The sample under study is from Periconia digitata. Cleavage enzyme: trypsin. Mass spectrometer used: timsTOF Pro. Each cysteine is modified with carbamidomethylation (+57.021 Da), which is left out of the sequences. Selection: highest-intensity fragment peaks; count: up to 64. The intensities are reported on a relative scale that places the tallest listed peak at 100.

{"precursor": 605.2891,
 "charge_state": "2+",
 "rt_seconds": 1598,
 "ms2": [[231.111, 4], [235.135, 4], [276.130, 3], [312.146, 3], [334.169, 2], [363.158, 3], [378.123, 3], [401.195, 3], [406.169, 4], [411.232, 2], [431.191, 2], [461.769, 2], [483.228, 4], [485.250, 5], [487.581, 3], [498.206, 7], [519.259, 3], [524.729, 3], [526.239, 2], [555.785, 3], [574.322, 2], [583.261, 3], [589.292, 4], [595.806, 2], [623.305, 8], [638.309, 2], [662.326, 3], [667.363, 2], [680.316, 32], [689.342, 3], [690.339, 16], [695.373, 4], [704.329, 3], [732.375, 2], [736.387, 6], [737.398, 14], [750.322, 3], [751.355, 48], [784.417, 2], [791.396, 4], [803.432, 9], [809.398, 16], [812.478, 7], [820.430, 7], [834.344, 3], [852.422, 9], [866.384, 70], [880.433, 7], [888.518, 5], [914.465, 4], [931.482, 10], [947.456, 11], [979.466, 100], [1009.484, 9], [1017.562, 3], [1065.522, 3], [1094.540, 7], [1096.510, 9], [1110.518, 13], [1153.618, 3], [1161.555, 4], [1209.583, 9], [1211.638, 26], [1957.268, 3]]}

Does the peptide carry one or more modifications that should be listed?
No modifications to list.

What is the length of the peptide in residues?
Peptide length = 11 residues.

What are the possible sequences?
VMLDAGFAEEK (very strong, 99%)

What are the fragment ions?
- 623.305: y5
- 680.316: y6
- 751.355: y7
- 866.384: y8
- 979.466: y9
- 1110.518: y10
- 231.111: b2
- 662.326: y6-H2O
- 276.130: int AGF
- 431.191: int MLDA